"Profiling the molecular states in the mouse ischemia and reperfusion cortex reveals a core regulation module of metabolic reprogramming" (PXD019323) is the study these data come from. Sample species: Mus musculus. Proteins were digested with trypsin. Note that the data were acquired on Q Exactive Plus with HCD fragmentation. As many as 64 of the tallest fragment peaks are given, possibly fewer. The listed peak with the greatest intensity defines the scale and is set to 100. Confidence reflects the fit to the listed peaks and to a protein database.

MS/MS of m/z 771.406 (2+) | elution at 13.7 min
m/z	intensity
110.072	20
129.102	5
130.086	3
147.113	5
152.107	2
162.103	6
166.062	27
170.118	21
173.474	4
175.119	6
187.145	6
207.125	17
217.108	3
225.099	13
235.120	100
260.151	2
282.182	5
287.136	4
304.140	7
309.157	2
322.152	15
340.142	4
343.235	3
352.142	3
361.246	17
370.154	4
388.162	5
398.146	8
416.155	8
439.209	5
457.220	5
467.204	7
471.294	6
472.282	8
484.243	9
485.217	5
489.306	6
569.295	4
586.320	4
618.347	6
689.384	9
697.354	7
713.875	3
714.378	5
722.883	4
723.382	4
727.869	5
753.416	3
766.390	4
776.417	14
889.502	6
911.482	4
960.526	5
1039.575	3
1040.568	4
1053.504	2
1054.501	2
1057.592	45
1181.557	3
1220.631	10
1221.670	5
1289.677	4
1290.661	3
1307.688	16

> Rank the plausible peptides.
PHSYPALSAEQK[hydroxyisobutyryl]K, 90%

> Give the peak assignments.
235.12 = b2 | 1057.59 = y9 | 110.07 = imm H | 207.13 = a2 | 361.25 = y2 | 1307.69 = y11 | 322.15 = b3 | 776.42 = y6 | 225.10 = internal HS | 689.38 = y5 | 472.28 = y3-NH3 | 467.20 = b4-H2O | 304.14 = b3-H2O | 889.50 = y7 | 618.35 = y4 | 471.29 = y3-H2O | 489.31 = y3 | 282.18 = internal PAL | 147.11 = y1 | 129.10 = y1-H2O | 388.16 = internal HSY | 457.22 = a4 | 714.38 = y12-H2O 2+ isotope | 485.22 = b4 | 1289.68 = y11-H2O | 569.30 = internal PALSAE | 370.15 = internal HSY-H2O | 723.38 = y12 2+ isotope | 1040.57 = y9-NH3 | 766.39 = b7 | 722.88 = y12 2+ | 1039.58 = y9-H2O | 217.11 = b2-H2O | 1181.56 = b11 | 130.09 = y1-NH3 | 1290.66 = y11-NH3 | 713.88 = y12-H2O 2+ | 343.24 = y2-H2O | 1054.50 = b10 isotope | 1053.50 = b10